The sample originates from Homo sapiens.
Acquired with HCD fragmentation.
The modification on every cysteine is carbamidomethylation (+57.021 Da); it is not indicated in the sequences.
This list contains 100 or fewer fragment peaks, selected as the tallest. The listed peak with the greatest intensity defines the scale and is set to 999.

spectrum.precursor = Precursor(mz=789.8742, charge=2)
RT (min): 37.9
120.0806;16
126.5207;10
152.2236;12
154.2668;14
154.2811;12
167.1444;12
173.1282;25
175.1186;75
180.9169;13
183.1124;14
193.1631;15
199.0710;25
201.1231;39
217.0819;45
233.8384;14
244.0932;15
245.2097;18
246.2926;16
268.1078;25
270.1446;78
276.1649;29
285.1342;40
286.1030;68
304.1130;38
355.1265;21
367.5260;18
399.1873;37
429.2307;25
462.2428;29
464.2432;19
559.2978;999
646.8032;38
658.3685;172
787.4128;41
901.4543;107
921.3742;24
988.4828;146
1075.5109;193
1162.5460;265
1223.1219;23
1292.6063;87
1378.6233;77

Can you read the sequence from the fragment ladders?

The 2+ precursor at m/z 789.8742 corresponds to a neutral mass of 1577.734 Da.

Reading the y ions from the C-terminus, with water plus a proton (19.018) as the start:
y1 175.1186: +156.1008 = R
y2 276.1649: +101.0463 = T
y3 462.2428: +186.0779 = W
y4 559.2978: +97.0550 = P
y5 658.3685: +99.0707 = V
y6 787.4128: +129.0443 = E
y7 901.4543: +114.0415 = N
y8 988.4828: +87.0285 = S
y9 1075.5109: +87.0281 = S
y10 1162.5460: +87.0351 = S
y12 1378.6233: +216.0773 = perhaps D + T, or E + S (order unknown)
Delta (MH+ - last y): 200.12 = perhaps L/I + S, or T + V (order unknown)

b series, read from the N-terminus, beginning at a proton (1.007):
b2 201.1231: +200.1158 = perhaps L/I + S, or T + V (order unknown)
b(n) 921.3742: +720.2511 = residues left unassigned

That gives [200.1158][216.0773]SSSNEVPWTR; these steps do not settle the rest.

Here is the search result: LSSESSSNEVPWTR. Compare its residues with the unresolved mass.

200.1158 Da is LS, whose residues add up to 200.116.
216.0773 Da is SE, whose residues add up to 216.075.
The whole peptide comes to 1577.732 Da, against 1577.734 measured.

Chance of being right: 0.99
Marked peaks: 559.30 -> y4, 1162.55 -> y10, 1075.51 -> y9, 658.37 -> y5, 988.48 -> y8, 901.45 -> y7, 270.14 -> b3-H2O, 1378.62 -> y12, 175.12 -> y1, 286.10 -> int SSE-H2O, 217.08 -> int SE, 787.41 -> y6, 201.12 -> b2, 304.11 -> int SSE, 399.19 -> b4-H2O, 276.16 -> y2, 462.24 -> y3, 173.13 -> a2, 199.07 -> int SE-H2O, 921.37 -> b9, 244.09 -> int NE, 183.11 -> b2-H2O